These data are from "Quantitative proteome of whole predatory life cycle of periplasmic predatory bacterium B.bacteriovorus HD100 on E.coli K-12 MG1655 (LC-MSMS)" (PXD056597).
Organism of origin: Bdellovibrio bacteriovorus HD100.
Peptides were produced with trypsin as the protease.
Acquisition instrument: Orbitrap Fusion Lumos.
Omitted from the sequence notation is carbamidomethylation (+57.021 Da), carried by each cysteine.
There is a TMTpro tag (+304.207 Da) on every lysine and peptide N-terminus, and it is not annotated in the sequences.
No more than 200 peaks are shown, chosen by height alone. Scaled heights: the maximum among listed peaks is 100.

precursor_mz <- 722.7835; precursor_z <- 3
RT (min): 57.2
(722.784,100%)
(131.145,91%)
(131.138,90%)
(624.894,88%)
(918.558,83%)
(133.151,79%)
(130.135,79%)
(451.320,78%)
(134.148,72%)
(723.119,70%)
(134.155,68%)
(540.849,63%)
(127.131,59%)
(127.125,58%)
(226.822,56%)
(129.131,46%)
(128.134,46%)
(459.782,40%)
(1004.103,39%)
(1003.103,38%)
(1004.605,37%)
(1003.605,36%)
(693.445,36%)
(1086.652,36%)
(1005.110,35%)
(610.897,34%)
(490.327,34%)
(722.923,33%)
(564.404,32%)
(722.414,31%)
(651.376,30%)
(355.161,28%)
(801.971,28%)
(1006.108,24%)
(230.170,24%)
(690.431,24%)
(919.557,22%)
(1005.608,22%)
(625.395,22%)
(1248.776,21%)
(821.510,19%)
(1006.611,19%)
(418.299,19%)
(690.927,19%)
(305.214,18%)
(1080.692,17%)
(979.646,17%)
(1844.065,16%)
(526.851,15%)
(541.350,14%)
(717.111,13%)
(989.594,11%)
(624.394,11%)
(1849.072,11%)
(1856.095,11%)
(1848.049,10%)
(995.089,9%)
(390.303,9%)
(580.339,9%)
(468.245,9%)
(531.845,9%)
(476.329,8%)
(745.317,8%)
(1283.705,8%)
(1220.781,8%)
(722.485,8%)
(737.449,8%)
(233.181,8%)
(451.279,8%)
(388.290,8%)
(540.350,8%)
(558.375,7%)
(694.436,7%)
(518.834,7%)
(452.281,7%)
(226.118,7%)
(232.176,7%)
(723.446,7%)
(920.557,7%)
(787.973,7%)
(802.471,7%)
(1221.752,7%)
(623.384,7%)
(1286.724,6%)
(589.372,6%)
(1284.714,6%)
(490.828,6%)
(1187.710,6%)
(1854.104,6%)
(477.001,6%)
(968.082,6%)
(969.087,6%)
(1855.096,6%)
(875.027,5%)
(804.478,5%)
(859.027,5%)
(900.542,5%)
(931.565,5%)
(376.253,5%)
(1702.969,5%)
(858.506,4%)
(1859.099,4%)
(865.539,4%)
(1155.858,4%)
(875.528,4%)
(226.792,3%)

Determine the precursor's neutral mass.
First m/z − 1.00728, then × 3: 2165.329 Da.

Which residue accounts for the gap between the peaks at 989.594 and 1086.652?
Observed 97.058, residue mass 97.053, matched to proline (P).

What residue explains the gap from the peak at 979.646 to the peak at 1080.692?
The interval measures 101.046 and matches threonine (T), residue mass 101.048.

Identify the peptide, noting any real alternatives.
{"LKETPAPQEIK": "confident"}

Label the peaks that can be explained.
722.78: parent^3; 131.15: reporter; 131.14: reporter; 624.89: b6^2; 918.56: y5; 133.15: reporter; 130.14: reporter; 451.32: y1; 134.15: reporter; 723.12: parent^3 M+1; 134.16: reporter; 540.85: b4^2; 127.13: reporter; 127.13: reporter; 129.13: reporter; 128.13: reporter; 459.78: y5^2; 693.45: y3; 1086.65: y7; 490.33: b3^2; 564.40: y2; 355.16: int PQE; 801.97: b9^2; 919.56: y5 M+1; 625.40: b6^2 M+1; 1248.78: b6; 821.51: y4; 418.30: b1; 305.21: tag ion; 1080.69: b4; 979.65: b3; 541.35: b4^2 M+1; 717.11: parent-NH3^3; 989.59: y6; 390.30: a1; 468.25: int PQEI; 531.85: b4-H2O^2; 1220.78: a6; 737.45: b8^2; 226.12: int PQ; 920.56: y5 M+2; 802.47: b9^2 M+1; 589.37: b5^2; 490.83: b3^2 M+1; 1187.71: y8; 875.03: y10^2; 804.48: y4-NH3; 900.54: y5-H2O; 858.51: b10^2; 875.53: y10^2 M+1